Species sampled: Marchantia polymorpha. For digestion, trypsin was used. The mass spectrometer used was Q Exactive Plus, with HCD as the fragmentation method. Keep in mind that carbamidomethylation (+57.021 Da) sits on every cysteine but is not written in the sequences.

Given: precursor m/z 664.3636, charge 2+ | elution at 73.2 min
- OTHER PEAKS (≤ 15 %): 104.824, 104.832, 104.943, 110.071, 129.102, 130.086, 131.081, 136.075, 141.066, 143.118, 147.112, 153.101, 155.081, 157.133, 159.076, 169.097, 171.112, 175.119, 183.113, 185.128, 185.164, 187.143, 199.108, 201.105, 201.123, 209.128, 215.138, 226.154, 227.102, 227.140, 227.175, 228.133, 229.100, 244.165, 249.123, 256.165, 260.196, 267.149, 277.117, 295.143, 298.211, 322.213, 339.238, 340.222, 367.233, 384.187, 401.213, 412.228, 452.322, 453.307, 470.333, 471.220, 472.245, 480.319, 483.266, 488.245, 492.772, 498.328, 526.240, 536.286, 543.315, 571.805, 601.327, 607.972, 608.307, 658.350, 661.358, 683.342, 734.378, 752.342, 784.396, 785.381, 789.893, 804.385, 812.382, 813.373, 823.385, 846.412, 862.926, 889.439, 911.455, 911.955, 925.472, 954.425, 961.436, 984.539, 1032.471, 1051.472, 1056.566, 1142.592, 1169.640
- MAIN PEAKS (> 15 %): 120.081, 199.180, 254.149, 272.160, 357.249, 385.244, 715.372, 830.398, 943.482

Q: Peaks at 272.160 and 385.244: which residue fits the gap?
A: gap=113.084; residue=leucine or isoleucine (L/I); residue mass=113.084

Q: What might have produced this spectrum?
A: GTLIIN(+0.98)GGLSPER
Posterior probability: 99%

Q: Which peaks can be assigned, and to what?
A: a2 = 131.08, b2-H2O = 141.07, internal-GL-CO = 143.12, b2 = 159.08, internal-GL = 171.11, y1 = 175.12, internal-LS-H2O = 183.11, internal-TL-CO = 187.14, internal-PE-CO = 199.11, internal-LI-CO = 199.18, internal-LS = 201.12, internal-TL = 215.14, internal-PE = 227.10, internal-LI = 227.18, internal-GGL = 228.13, a3 = 244.17, b3-H2O = 254.15, b3 = 272.16, a4 = 357.25, b4-H2O = 367.23, y3-NH3 = 384.19, b4 = 385.24, y3 = 401.21, a5 = 470.33, y4-NH3 = 471.22, y9++ = 472.25, b5-H2O = 480.32, y4 = 488.25, b5 = 498.33, y5 = 601.33, y6 = 658.35, y7 = 715.37, y8-H2O = 812.38, y8-NH3 = 813.37, y8 = 830.40, y9-H2O = 925.47, y9 = 943.48, y10 = 1056.57, y11 = 1169.64

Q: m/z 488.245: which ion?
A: For m/z 488.245, the assignment is y4: the last 4 residues (SPER), charge 1+.

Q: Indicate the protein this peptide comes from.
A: NADH:flavin oxidoreductase/NADH oxidase N-terminal domain-containing protein (Mp_5g09670, A0AAF6BGP0), residues 302 to 314.

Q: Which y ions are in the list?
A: y1, y3, y4, y5, y6, y7, y8, y9, y10 and y11.